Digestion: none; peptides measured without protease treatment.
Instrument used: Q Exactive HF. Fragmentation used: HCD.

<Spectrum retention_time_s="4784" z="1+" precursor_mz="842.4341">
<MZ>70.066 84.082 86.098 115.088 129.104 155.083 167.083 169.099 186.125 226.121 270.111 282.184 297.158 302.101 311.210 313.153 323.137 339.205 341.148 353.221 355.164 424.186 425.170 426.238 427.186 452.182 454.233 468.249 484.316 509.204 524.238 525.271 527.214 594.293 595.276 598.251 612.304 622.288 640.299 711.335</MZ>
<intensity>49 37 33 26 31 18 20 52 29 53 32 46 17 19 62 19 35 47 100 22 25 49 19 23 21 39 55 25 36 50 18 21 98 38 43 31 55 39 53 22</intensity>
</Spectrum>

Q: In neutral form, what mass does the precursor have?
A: Subtract 1.00728 from the m/z and multiply the result by 1: 841.427 Da.

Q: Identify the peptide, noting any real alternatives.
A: GEDGPAIAI
Match confidence: secure

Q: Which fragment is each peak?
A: 70.066: immonium P, 86.098: immonium L/I, 226.121: int. GPA, 270.111: int. DGP, 282.184: int. PAI, 302.101: b3, 339.205: int. GPAI, 341.148: int. DGPA, 353.221: int. PAIA, 484.316: y5, 509.204: b6-H2O, 527.214: b6, 612.304: a7, 622.288: b7-H2O, 640.299: b7, 711.335: b8

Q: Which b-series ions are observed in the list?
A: b3, b6, b7 and b8.

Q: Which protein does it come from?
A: Plastin-1 (PLS1, Q14651), residues 313 to 321.

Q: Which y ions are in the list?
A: y5.